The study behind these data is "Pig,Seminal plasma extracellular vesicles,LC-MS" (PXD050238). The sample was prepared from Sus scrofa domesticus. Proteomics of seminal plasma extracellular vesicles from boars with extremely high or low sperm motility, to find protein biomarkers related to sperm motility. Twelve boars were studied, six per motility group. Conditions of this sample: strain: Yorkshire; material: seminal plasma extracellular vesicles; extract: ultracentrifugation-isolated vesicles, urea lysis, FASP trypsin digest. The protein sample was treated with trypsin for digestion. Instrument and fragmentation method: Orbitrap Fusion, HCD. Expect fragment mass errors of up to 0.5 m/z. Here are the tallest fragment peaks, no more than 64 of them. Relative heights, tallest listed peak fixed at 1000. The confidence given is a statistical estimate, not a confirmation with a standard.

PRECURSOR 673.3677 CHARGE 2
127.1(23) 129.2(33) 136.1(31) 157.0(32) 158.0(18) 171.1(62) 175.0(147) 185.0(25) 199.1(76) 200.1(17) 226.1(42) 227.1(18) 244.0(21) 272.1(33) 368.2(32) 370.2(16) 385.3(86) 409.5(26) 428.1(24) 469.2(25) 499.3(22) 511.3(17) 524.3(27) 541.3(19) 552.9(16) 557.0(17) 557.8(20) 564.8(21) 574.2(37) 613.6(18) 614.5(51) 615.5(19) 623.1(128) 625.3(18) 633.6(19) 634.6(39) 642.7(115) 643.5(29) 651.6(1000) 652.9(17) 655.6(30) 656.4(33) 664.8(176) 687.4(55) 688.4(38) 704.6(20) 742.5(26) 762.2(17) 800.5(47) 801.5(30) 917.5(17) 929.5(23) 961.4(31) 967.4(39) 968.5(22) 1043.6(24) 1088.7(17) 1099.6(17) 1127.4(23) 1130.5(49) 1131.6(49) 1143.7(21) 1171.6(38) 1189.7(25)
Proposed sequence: TPSNELYRPLR
Probability correct: 0.99
Could also be: n/a
Modified residues: none; Elemental formula: C59H96N18O18; Monoisotopic mass: 1344.7150 Da; Bond coverage: 4 of 10; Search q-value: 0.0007; Precursor neutral mass: 1344.721 Da
Assignments: y(1) = 175.0, y(10)++ = 623.1, y(3) = 385.3, b(2) = 199.1, a(2) = 171.1, y(5)-NH3 = 687.4, y(6)-NH3 = 800.5, b(10) = 1171.6, y(3)-NH3 = 368.2, y(1)-H2O = 157.0, imm(Y) = 136.1, b(8) = 961.4, y(6)-NH3 isotope = 801.5, y(4)-NH3 = 524.3, y(8)-NH3 = 1043.6, y(7)-NH3 = 929.5, a(10) = 1143.7, b(6)-NH3 = 625.3